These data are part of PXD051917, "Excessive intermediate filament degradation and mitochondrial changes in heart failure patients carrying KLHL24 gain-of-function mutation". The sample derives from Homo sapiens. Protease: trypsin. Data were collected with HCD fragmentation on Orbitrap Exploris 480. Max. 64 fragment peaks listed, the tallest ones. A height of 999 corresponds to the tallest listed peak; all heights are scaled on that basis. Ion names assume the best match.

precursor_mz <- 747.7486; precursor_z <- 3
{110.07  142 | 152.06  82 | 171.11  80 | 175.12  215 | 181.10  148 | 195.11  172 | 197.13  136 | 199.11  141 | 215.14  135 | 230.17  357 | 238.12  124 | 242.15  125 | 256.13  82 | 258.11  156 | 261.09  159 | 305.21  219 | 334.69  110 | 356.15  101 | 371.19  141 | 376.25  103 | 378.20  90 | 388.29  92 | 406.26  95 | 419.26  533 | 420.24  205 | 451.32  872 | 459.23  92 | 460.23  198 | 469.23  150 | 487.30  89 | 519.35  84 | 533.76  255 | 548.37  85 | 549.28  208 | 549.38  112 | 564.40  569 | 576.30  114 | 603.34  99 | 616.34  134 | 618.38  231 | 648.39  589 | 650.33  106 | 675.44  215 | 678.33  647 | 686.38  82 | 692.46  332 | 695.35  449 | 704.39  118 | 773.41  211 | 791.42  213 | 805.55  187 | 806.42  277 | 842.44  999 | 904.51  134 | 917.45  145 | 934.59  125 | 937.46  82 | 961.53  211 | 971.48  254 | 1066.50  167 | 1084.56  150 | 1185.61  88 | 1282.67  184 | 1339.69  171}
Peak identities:
451.32,y1
564.40,y2
692.46,y3
805.55,y4
934.59,y5
806.42,b4
937.46,b5
469.23,b5²⁺
1066.50,b6
533.76,b6²⁺
675.44,y3-NH3
460.23,b5-H2O²⁺
371.19,internal-EIQ
305.21,intact tag
Leading candidate: DEEK[TMTpro]MEIQEIQLK[TMTpro]
Confidence in the match: tentative, 60%
Other contenders: DEEK[TMTpro]MELQEIQLK[TMTpro] [tentative, 40%]